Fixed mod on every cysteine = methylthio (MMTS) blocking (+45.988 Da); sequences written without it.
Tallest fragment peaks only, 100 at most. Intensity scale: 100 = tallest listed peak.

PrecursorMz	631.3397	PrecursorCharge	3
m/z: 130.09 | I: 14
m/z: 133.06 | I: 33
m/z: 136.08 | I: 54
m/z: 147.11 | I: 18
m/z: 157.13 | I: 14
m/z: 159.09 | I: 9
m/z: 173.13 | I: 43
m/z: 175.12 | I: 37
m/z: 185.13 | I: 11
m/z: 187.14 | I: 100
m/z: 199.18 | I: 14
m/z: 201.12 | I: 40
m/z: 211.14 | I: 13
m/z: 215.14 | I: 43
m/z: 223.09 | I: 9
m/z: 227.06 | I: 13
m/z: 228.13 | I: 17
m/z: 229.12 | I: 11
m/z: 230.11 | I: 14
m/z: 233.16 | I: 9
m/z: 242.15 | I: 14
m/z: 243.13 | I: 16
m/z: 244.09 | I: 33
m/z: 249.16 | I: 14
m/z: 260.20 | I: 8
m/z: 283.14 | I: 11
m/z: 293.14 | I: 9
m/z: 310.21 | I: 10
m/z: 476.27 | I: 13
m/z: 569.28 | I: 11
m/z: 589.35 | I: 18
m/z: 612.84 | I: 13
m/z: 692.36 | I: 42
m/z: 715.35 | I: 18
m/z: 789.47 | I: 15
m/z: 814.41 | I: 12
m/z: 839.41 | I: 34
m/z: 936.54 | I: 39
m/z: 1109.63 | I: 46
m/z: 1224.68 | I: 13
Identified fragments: y1 147.11, y2 260.20, y4 476.27, y5 589.35, y7 789.47, y8 936.54, b2 244.09, y1-17 130.09, b2-17 227.06
Best hit: DQPSVGVTTAFSILDTLK (90%)
Mods: none
Molecular formula: C84H138N20O29
Calculated mass: 1890.9939 Da
Precursor mass error: +1.8 ppm
Explained intensity: 19%
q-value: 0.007
Protein: C-22 sterol desaturase ERG5 (ERG5, P54781)
Position in protein: 24-41
Taxon: Saccharomyces cerevisiae
Order not shown by the fragments: D1-Q2, P3-A10, S12-I13, D15-T16

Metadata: Origin (species): Saccharomyces cerevisiae. Experimental condition: material: whole cell lysate, affinity pulldown eluate; medium: YPD; time: mid-exponential phase. Enzyme: trypsin. Mass spectrometer: Q Exactive.